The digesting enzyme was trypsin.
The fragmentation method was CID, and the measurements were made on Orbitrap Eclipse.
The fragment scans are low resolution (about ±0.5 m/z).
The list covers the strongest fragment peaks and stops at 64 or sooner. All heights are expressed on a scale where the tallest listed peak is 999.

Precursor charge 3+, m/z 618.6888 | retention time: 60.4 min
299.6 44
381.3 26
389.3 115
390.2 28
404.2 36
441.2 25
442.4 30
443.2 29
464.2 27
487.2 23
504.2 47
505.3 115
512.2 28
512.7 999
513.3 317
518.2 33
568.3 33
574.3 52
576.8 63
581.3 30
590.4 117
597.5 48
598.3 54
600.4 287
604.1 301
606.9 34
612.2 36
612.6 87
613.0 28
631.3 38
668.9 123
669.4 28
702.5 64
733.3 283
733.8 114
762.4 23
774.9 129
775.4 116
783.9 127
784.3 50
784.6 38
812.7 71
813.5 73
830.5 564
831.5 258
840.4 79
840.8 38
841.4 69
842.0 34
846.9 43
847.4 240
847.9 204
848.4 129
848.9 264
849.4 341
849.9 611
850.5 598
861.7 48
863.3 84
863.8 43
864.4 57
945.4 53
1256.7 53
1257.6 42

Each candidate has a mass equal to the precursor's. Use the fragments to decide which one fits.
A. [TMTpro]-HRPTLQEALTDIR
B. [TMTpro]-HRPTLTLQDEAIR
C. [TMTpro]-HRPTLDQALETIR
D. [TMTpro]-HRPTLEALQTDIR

C. Looking at matched b and y ions, we get 8 for A, 8 for B, 17 for C and 9 for D.

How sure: 0.99
Fragment annotation: 389.3: y3, 390.2: y3 isotope, 442.4: b1, 512.7: b6^2+, 518.2: y4, 576.8: b7^2+, 581.3: b2-17, 598.3: b2, 612.6: b8^2+, 631.3: y5, 668.9: b9^2+, 702.5: y6, 733.3: b10^2+, 774.9: b11-18^2+, 783.9: b11^2+, 830.5: y7, 831.5: y7 isotope, 840.4: b12^2+, 945.4: y8, 1256.7: y11, 1257.6: y11 isotope